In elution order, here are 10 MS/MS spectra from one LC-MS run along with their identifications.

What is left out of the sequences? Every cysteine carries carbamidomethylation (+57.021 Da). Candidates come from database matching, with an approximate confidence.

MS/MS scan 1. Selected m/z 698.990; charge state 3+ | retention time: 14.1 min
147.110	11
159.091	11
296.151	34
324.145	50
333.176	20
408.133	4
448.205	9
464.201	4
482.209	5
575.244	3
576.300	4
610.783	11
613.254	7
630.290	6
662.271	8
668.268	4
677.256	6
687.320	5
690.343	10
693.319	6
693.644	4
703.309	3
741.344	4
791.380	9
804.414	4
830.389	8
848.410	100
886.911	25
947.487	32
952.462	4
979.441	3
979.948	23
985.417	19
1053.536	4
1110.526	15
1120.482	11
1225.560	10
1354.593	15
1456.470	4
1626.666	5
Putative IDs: {"HWGTMKEDYVGTNKDGEK": "99%"}
Organism: Sordaria macrospora
Fragment ions:
147.110	11	y1
159.091	11	imm(W)
296.151	34	a2
324.145	50	b2
333.176	20	y3
408.133	4	n/a
448.205	9	y4
464.201	4	b4-H2O
482.209	5	b4
575.244	3	n/a
576.300	4	y5
610.783	11	n/a
613.254	7	b5
630.290	6	n/a
662.271	8	n/a
668.268	4	n/a
677.256	6	n/a
687.320	5	n/a
690.343	10	y6
693.319	6	p-NH3^3+
693.644	4	n/a
703.309	3	b12^2+
741.344	4	b6
791.380	9	y7
804.414	4	n/a
830.389	8	y8-H2O
848.410	100	y8
886.911	25	n/a
947.487	32	y9
952.462	4	n/a
979.441	3	y17^2+
979.948	23	n/a
985.417	19	b8
1053.536	4	n/a
1110.526	15	y10
1120.482	11	n/a
1225.560	10	y11
1354.593	15	y12
1456.470	4	n/a
1626.666	5	n/a

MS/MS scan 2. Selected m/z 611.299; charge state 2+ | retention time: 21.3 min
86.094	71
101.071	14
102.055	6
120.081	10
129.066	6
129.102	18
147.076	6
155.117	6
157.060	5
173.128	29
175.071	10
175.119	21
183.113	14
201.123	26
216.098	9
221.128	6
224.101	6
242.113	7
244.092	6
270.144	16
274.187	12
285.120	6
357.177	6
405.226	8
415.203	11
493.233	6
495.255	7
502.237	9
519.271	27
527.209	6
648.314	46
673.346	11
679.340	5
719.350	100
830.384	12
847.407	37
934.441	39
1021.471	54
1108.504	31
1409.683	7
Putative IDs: {"LSSSQAENMVR": "99%"}
Organism: Sordaria macrospora
Fragment ions:
86.094	71	imm(L/I)
101.071	14	imm(Q)
102.055	6	imm(E)
120.081	10	n/a
129.066	6	n/a
129.102	18	n/a
147.076	6	int SS-CO
155.117	6	n/a
157.060	5	int SS-H2O
173.128	29	a2
175.071	10	int SS
175.119	21	y1
183.113	14	b2-H2O
201.123	26	b2
216.098	9	int SQ
221.128	6	n/a
224.101	6	n/a
242.113	7	n/a
244.092	6	int EN
270.144	16	b3-H2O
274.187	12	y2
285.120	6	n/a
357.177	6	b4-H2O
405.226	8	y3
415.203	11	y7-H2O^2+
493.233	6	n/a
495.255	7	n/a
502.237	9	n/a
519.271	27	y4
527.209	6	n/a
648.314	46	y5
673.346	11	n/a
679.340	5	n/a
719.350	100	y6
830.384	12	y7-NH3
847.407	37	y7
934.441	39	y8
1021.471	54	y9
1108.504	31	y10
1409.683	7	n/a

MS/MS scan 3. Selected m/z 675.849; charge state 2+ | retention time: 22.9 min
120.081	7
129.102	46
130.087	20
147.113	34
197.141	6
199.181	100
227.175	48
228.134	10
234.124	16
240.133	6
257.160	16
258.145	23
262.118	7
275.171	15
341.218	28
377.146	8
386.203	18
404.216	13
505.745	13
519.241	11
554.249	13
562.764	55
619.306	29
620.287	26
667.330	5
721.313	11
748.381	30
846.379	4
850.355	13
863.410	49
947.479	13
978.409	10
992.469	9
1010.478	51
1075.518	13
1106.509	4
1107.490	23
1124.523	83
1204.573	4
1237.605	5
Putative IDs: {"LLNFDKTDEQK": "99%"}
Organism: Sordaria macrospora
Fragment ions:
120.081	7	imm(F)
129.102	46	y1-H2O
130.087	20	y1-NH3
147.113	34	y1
197.141	6	n/a
199.181	100	a2
227.175	48	b2
228.134	10	int LN
234.124	16	int NF-CO
240.133	6	n/a
257.160	16	y2-H2O
258.145	23	y2-NH3
262.118	7	int NF
275.171	15	y2
341.218	28	b3
377.146	8	int NFD
386.203	18	y3-H2O
404.216	13	y3
505.745	13	y8^2+
519.241	11	y4
554.249	13	y9-NH3^2+
562.764	55	y9^2+
619.306	29	y10^2+
620.287	26	y5
667.330	5	p-NH3^2+
721.313	11	n/a
748.381	30	y6
846.379	4	y7-NH3
850.355	13	n/a
863.410	49	y7
947.479	13	b8
978.409	10	n/a
992.469	9	y8-H2O
1010.478	51	y8
1075.518	13	n/a
1106.509	4	y9-H2O
1107.490	23	y9-NH3
1124.523	83	y9
1204.573	4	b10
1237.605	5	y10

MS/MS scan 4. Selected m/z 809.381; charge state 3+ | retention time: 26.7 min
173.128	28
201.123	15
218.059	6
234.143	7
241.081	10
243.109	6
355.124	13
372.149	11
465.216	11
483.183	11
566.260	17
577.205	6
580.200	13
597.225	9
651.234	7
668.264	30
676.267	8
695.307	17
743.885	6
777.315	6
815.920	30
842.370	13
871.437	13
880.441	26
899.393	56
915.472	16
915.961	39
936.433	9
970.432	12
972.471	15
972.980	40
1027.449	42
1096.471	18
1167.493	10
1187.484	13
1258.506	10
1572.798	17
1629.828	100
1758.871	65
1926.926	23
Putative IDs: {"[Gln->pyro-Glu]-QENQNAEGSNTTTTGTGLGGPRPR": "90%"}
Organism: Sordaria macrospora
Fragment ions:
173.128	28	n/a
201.123	15	n/a
218.059	6	n/a
234.143	7	n/a
241.081	10	b2
243.109	6	int NQ
355.124	13	b3
372.149	11	int ENQ
465.216	11	n/a
483.183	11	b4
566.260	17	n/a
577.205	6	n/a
580.200	13	b5-NH3
597.225	9	b5
651.234	7	b6-NH3
668.264	30	b6
676.267	8	n/a
695.307	17	n/a
743.885	6	n/a
777.315	6	n/a
815.920	30	n/a
842.370	13	n/a
871.437	13	n/a
880.441	26	n/a
899.393	56	n/a
915.472	16	n/a
915.961	39	n/a
936.433	9	n/a
970.432	12	n/a
972.471	15	y20^2+
972.980	40	n/a
1027.449	42	n/a
1096.471	18	n/a
1167.493	10	n/a
1187.484	13	n/a
1258.506	10	n/a
1572.798	17	y16
1629.828	100	y17
1758.871	65	y18
1926.926	23	y20-NH3

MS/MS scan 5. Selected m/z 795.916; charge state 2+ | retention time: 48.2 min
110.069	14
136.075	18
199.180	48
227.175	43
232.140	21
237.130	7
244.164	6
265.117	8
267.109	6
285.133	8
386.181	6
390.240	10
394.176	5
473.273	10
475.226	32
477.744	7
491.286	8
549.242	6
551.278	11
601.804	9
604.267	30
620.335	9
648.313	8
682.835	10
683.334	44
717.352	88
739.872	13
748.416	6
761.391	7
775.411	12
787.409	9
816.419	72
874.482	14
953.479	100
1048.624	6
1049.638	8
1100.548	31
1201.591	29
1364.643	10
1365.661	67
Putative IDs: {"IIYTFHVIEGGEGR": "99%"}
Organism: Sordaria macrospora
Fragment ions:
110.069	14	imm(H)
136.075	18	imm(Y)
199.180	48	a2
227.175	43	b2
232.140	21	y2
237.130	7	n/a
244.164	6	n/a
265.117	8	int YT
267.109	6	n/a
285.133	8	int FH
386.181	6	int TFH
390.240	10	b3
394.176	5	n/a
473.273	10	b4-H2O
475.226	32	y5
477.744	7	n/a
491.286	8	b4
549.242	6	int YTFH
551.278	11	n/a
601.804	9	n/a
604.267	30	y6
620.335	9	n/a
648.313	8	n/a
682.835	10	y12^2+
683.334	44	n/a
717.352	88	y7
739.872	13	n/a
748.416	6	n/a
761.391	7	n/a
775.411	12	b6
787.409	9	p-NH3^2+
816.419	72	y8
874.482	14	b7
953.479	100	y9
1048.624	6	n/a
1049.638	8	n/a
1100.548	31	y10
1201.591	29	y11
1364.643	10	n/a
1365.661	67	n/a

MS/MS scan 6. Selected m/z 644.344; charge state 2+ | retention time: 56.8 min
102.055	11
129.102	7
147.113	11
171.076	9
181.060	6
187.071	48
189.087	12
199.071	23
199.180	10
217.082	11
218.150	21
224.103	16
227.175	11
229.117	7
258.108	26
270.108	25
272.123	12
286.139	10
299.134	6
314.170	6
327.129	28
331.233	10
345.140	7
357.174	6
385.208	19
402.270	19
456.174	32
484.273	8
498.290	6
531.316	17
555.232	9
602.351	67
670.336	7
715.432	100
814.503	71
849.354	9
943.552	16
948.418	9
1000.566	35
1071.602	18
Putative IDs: {"ESAGEVLAEAIAK": "99%"}
Organism: Sordaria macrospora
Fragment ions:
102.055	11	a1
129.102	7	y1-H2O
147.113	11	y1
171.076	9	n/a
181.060	6	n/a
187.071	48	int GE
189.087	12	a2
199.071	23	b2-H2O
199.180	10	n/a
217.082	11	b2
218.150	21	y2
224.103	16	n/a
227.175	11	n/a
229.117	7	int EV
258.108	26	int AGE
270.108	25	b3-H2O
272.123	12	int AEA
286.139	10	int GEV
299.134	6	n/a
314.170	6	int LAE
327.129	28	b4-H2O
331.233	10	y3
345.140	7	b4
357.174	6	int AGEV
385.208	19	int LAEA
402.270	19	y4
456.174	32	b5-H2O
484.273	8	n/a
498.290	6	n/a
531.316	17	y5
555.232	9	n/a
602.351	67	y6
670.336	7	n/a
715.432	100	y7
814.503	71	y8
849.354	9	n/a
943.552	16	y9
948.418	9	n/a
1000.566	35	y10
1071.602	18	y11

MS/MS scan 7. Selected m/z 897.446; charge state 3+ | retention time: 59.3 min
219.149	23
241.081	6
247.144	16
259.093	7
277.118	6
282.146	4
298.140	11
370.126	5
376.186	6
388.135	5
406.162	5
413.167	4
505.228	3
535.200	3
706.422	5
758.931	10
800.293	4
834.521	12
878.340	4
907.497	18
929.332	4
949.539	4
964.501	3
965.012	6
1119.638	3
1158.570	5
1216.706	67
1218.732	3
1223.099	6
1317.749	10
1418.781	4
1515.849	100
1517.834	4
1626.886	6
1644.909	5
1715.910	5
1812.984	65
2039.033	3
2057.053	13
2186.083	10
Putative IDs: {"VFEEEEDPAEPTTPGLDKGYIVVR": "99%"}
Organism: Sordaria macrospora
Fragment ions:
219.149	23	a2
241.081	6	int EE-H2O
247.144	16	b2
259.093	7	int EE
277.118	6	int FE
282.146	4	n/a
298.140	11	int PAE
370.126	5	int EEE-H2O
376.186	6	b3
388.135	5	int EEE
406.162	5	int FEE
413.167	4	int EDPA
505.228	3	b4
535.200	3	int FEEE
706.422	5	y6
758.931	10	n/a
800.293	4	n/a
834.521	12	y7
878.340	4	b7
907.497	18	n/a
929.332	4	n/a
949.539	4	y8
964.501	3	y18^2+
965.012	6	n/a
1119.638	3	y10
1158.570	5	n/a
1216.706	67	y11
1218.732	3	n/a
1223.099	6	n/a
1317.749	10	y12
1418.781	4	y13
1515.849	100	y14
1517.834	4	n/a
1626.886	6	y15-H2O
1644.909	5	y15
1715.910	5	y16
1812.984	65	y17
2039.033	3	y19-H2O
2057.053	13	y19
2186.083	10	y20

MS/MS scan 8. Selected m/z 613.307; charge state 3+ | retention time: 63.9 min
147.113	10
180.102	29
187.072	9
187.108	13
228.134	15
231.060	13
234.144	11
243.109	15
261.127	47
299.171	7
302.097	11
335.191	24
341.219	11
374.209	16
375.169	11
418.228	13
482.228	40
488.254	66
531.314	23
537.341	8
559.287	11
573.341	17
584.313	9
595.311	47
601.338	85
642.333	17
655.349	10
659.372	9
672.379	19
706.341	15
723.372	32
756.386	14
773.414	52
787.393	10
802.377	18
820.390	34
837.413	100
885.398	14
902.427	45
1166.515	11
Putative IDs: {"IM[Oxidation]LNLADDVNQLM[Oxidation]TSK": "99%"}
Organism: Sordaria macrospora
Fragment ions:
147.113	10	y1
180.102	29	n/a
187.072	9	int AD
187.108	13	n/a
228.134	15	int LN
231.060	13	int DD
234.144	11	y2
243.109	15	int NQ
261.127	47	b2
299.171	7	int NLA
302.097	11	int ADD
335.191	24	y3
341.219	11	int LNL
374.209	16	b3
375.169	11	int M[Oxidation]LN
418.228	13	y4-CH4SO
482.228	40	y4
488.254	66	b4
531.314	23	y5-CH4SO
537.341	8	b5-CH4SO
559.287	11	n/a
573.341	17	a5
584.313	9	b5-NH3
595.311	47	y5
601.338	85	b5
642.333	17	n/a
655.349	10	b6-NH3
659.372	9	y6-CH4SO
672.379	19	b6
706.341	15	y6-NH3
723.372	32	y6
756.386	14	n/a
773.414	52	y7-CH4SO
787.393	10	b7
802.377	18	n/a
820.390	34	y7-NH3
837.413	100	y7
885.398	14	b8-NH3
902.427	45	b8
1166.515	11	n/a

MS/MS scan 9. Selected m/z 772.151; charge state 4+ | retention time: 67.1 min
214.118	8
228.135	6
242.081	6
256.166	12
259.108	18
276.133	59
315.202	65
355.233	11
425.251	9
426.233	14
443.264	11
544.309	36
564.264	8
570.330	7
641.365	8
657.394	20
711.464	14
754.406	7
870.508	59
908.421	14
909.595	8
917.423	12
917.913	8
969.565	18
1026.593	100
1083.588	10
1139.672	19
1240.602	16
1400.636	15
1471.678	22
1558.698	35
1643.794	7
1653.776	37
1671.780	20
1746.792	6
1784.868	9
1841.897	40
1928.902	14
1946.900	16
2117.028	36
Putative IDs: {"FQPGPGTHIHESNLCASLLGVVNITQPAK": "90%"}
Organism: Sordaria macrospora
Fragment ions:
214.118	8	int VN
228.135	6	int NL
242.081	6	n/a
256.166	12	int GVV
259.108	18	b2-NH3
276.133	59	b2
315.202	65	y3
355.233	11	n/a
425.251	9	y4-H2O
426.233	14	y4-NH3
443.264	11	y4
544.309	36	y5
564.264	8	n/a
570.330	7	n/a
641.365	8	n/a
657.394	20	y6
711.464	14	n/a
754.406	7	y7-NH3
870.508	59	y8
908.421	14	b17-H2O^2+
909.595	8	n/a
917.423	12	b17^2+
917.913	8	n/a
969.565	18	y9
1026.593	100	y10
1083.588	10	n/a
1139.672	19	y11
1240.602	16	n/a
1400.636	15	n/a
1471.678	22	n/a
1558.698	35	n/a
1643.794	7	n/a
1653.776	37	n/a
1671.780	20	n/a
1746.792	6	b16
1784.868	9	n/a
1841.897	40	n/a
1928.902	14	b18-H2O
1946.900	16	b18
2117.028	36	b20

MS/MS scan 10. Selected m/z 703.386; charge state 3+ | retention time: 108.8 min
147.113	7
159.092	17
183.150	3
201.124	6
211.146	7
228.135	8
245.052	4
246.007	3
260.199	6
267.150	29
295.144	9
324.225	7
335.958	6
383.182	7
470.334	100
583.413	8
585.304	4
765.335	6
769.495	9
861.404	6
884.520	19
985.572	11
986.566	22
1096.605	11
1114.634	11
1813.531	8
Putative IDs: {"FFSSNLSLVQTDWLPLLK": "90%"}
Organism: Sordaria macrospora
Fragment ions:
147.113	7	y1
159.092	17	imm(W)
183.150	3	int LP-CO
201.124	6	int LS
211.146	7	int LP
228.135	8	int NL
245.052	4	n/a
246.007	3	n/a
260.199	6	y2
267.150	29	a2
295.144	9	b2
324.225	7	n/a
335.958	6	n/a
383.182	7	n/a
470.334	100	y4
583.413	8	y5
585.304	4	n/a
765.335	6	n/a
769.495	9	y6
861.404	6	n/a
884.520	19	y7
985.572	11	y8
986.566	22	n/a
1096.605	11	y9-NH3
1114.634	11	n/a
1813.531	8	n/a

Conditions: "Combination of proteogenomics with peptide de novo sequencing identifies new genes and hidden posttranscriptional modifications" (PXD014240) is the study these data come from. Sample from Sordaria macrospora. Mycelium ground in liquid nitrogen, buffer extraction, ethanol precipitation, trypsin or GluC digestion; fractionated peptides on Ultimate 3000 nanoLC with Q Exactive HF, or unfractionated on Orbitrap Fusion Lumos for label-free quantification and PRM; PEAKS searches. Sample conditions: strain: R19027 (wild type); genotype: wild type; genome: PRJNA391581; material: mycelium; time: 7 days; medium: BMM liquid medium; method: trypsin digestion, pH 8. Protease for the digest: trypsin.